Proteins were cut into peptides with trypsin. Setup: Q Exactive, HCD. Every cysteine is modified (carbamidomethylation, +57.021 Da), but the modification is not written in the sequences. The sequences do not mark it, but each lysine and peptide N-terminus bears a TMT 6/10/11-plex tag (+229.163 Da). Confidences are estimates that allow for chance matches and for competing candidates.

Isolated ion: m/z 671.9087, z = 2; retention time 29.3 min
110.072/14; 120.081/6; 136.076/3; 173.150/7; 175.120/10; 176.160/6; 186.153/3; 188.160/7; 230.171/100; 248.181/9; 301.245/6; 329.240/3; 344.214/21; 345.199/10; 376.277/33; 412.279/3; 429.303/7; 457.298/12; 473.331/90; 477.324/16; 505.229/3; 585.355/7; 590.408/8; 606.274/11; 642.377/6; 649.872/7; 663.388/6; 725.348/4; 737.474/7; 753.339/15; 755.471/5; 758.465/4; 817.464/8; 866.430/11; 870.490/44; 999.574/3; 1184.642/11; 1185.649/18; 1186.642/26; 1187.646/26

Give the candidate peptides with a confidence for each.
NLQGLDPK, probability 99%

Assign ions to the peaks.
whole tag = 230.171, y2 = 473.331, b6 = 870.490, y1 = 376.277, b1 = 344.214, b2 = 457.298, a2 = 429.303, b3 = 585.355, p-17^2 = 663.388, b4 = 642.377, b5 = 755.471, y5 = 758.465
Apparently also in the isolation window: DCTFITK (2+), giving y2 = 477.324, b2 = 505.229, y3 = 590.408, b3 = 606.274, y4 = 737.474, b5 = 866.430